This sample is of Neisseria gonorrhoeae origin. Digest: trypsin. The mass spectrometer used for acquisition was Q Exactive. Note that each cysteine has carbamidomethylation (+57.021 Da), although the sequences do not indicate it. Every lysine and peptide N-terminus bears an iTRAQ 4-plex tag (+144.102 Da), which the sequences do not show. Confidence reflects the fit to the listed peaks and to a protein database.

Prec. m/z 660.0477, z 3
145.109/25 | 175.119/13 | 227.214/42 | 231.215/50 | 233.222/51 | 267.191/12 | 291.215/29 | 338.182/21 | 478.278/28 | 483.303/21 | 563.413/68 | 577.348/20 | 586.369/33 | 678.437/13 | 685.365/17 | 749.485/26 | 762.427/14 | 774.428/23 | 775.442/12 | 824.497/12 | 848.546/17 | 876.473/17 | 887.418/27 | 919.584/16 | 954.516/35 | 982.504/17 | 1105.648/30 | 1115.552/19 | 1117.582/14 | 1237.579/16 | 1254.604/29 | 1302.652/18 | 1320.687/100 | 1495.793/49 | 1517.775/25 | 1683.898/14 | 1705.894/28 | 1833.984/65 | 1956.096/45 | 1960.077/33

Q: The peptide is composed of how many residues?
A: The peptide is 15 residues long.

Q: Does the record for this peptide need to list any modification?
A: No modifications to list.

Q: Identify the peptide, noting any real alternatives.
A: ITLNMGVGEAVADKK, confident, 99%

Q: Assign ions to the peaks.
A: 145.11 = whole tag, 291.22 = y1, 563.41 = y2, 586.37 = b4, 678.44 = y3, 774.43 = b6, 848.55 = y5, 919.58 = y6, 1105.65 = y8